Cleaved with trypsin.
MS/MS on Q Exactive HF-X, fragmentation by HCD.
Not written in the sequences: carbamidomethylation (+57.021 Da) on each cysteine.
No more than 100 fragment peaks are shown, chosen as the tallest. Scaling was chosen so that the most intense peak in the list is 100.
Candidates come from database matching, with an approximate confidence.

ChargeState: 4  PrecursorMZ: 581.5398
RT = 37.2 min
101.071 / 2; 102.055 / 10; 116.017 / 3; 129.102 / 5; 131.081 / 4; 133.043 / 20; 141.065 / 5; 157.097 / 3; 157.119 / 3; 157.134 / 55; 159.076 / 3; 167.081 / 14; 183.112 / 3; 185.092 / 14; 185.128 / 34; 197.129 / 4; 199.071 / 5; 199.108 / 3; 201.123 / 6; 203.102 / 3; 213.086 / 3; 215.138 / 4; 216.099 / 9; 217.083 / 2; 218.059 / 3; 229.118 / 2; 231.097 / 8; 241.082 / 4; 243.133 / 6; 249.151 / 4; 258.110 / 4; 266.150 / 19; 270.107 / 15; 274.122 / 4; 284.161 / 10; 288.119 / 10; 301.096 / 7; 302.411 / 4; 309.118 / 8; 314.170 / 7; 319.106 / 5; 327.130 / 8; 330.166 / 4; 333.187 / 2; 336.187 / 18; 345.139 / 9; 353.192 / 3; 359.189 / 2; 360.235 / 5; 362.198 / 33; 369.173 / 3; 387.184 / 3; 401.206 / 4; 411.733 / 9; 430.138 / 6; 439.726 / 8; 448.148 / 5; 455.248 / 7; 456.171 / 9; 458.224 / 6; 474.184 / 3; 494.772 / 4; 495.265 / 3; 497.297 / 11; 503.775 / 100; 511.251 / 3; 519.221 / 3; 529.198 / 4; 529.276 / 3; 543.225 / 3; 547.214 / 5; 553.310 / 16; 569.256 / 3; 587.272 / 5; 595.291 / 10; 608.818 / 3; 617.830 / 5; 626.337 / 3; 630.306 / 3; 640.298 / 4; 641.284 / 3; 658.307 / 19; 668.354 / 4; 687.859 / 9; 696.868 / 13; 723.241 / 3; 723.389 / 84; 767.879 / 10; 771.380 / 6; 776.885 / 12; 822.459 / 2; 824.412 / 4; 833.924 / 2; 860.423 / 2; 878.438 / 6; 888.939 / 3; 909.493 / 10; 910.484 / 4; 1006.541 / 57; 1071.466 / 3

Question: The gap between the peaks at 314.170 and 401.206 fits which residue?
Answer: Observed difference: 87.036. Matching residue: serine (S). Residue mass: 87.032.

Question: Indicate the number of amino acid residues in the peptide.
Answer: Its length is 21 residues.

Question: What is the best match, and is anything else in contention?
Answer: ALESQELCGTEVPSVPEHGRK [99%]

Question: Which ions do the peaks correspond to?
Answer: y3 +GRK (360.235); y4 +H (497.297); y4++ (249.151); y5 +E (626.337); y6 +P (723.389); y6++ (362.198); y7 +V (822.459); y7++ (411.733); y8 +S (909.493); y8++ (455.248); y9 +P (1006.541); y9++ (503.775); y9+++ (336.187); y10++ +V (553.310); y11++ +E (617.830); y12++ +T (668.354); y13++ +G (696.868); y14++ +C (776.885); b2 +AL (185.128); b3 +E (314.170); b4 +S (401.206); b6 +QE (658.307); b7 +L (771.380); y1-H2O (129.102); y6-H2O++ (353.192); y9-H2O++ (494.772); y9-NH3++ (495.265); y11-H2O++ (608.818); y13-H2O++ (687.859); y14-H2O++ (767.879); y15-H2O++ (824.412); y16-H2O++ (888.939); b5-H2O (511.251); b6-H2O (640.298); b6-NH3 (641.284); b10-H2O (1071.466); a2 (157.134); a6 (630.306); int. GT-CO (131.081); int. GT-H2O (141.065); int. PS-CO (157.097); int. GT (159.076); int. PS-H2O (167.081); int. PS (185.092); int. VP (197.129); int. ES-H2O (199.071); int. EV-CO (201.123); int. TE-CO (203.102); int. TE-H2O (213.086); int. LE-CO (215.138); int. SQ (216.099); int. ES (217.083); int. CG (218.059); int. EV (229.118); int. TE (231.097); int. LE (243.133); int. QE (258.110); int. VPS-H2O (266.150); int. GTE-H2O (270.107); int. LC (274.122); int. VPS (284.161); int. GTE (288.119); int. CGT-H2O (301.096); int. CGT (319.106); int. ESQ-H2O (327.130); int. LES (330.166); int. ESQ (345.139); int. CGTE (448.148); int. LESQ (458.224); int. ESQE (474.184); Q immonium (101.071); E immonium (102.055); C(cam) immonium (133.043)